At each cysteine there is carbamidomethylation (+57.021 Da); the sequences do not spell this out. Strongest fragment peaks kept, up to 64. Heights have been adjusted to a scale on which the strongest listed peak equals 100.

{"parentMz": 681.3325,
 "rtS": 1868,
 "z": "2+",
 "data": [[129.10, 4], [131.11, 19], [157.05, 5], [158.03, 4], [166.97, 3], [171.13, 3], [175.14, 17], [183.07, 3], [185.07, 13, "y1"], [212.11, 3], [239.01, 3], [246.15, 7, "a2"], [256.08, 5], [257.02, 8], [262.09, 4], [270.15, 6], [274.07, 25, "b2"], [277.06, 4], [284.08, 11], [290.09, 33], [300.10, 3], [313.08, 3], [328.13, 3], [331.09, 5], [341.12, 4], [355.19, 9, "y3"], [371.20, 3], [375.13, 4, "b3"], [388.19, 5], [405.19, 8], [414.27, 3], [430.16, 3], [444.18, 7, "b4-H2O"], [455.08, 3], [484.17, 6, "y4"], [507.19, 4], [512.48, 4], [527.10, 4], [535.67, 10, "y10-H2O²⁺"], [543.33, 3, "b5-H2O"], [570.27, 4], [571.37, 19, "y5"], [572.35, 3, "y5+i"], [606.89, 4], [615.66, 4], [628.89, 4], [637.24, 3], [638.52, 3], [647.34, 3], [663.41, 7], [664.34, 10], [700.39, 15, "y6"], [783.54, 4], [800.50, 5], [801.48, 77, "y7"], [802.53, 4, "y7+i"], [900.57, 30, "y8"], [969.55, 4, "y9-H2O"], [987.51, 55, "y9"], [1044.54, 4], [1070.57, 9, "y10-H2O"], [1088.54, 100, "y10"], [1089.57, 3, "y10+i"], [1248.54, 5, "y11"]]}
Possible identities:
* LCTSVTESEVAR[Label:13C(6)15N(4)] - almost certain
Formula: C48[13C]6H94N12[15N]4O22S
Mass error: -2.0 ppm
Bond coverage: 10 of 11
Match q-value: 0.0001
Protein: Mitochondrial-processing peptidase subunit beta (PMPCB, O75439)
Position in protein: 388-399
Observed mass: 1360.650 Da
Stretches of unproven order: V10-A11

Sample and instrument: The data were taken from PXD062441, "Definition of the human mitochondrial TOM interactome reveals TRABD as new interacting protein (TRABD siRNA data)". Sample from Homo sapiens. Protease: trypsin. Fragmentation was carried out by HCD, with Orbitrap Ascend as the instrument. Fragment m/z values are accurate only to about 0.5.